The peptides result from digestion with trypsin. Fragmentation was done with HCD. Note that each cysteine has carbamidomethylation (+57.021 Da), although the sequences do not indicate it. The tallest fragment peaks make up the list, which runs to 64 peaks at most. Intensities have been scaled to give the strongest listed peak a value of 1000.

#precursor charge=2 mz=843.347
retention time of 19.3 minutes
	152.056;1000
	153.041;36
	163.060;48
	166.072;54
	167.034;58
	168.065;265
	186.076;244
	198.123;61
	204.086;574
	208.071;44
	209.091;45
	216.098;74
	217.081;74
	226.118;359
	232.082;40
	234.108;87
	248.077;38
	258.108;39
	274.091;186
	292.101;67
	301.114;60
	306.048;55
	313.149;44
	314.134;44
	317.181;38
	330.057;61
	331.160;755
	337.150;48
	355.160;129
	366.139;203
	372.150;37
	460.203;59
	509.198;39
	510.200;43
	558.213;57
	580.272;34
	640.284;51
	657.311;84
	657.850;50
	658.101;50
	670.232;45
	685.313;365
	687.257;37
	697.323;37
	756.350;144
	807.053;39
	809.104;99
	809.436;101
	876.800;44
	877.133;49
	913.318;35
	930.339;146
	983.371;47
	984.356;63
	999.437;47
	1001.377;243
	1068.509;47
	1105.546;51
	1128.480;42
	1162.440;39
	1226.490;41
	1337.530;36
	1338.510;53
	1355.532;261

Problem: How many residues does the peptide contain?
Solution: It has 17 residues.

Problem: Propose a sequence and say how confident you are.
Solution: ADNAGEEGGEAPQEPQS, 99%

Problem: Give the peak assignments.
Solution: y3 (331.160) | y6 (685.313) | b14 (1355.532) | b11 (1001.377) | b10 (930.339) | y7 (756.350) | int PQE (355.160) | y2 (234.108) | y2-H2O (216.098) | y2-NH3 (217.081) | b11-NH3 (984.356) | b3 (301.114) | y4 (460.203) | b6 (558.213) | b14-NH3 (1338.510) | int PQE-H2O (337.150) | b11-H2O (983.371) | y10 (999.437) | b7-NH3 (670.232) | y3-NH3 (314.134) | y3-H2O (313.149) | y11 (1128.480) | b13 (1226.490) | int AGE (258.108) | b4 (372.150) | b7 (687.257) | b14-H2O (1337.530) | b10-NH3 (913.318) | int PQEPQ (580.272)

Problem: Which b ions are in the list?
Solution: b3, b4, b6, b7, b10, b11, b13 and b14.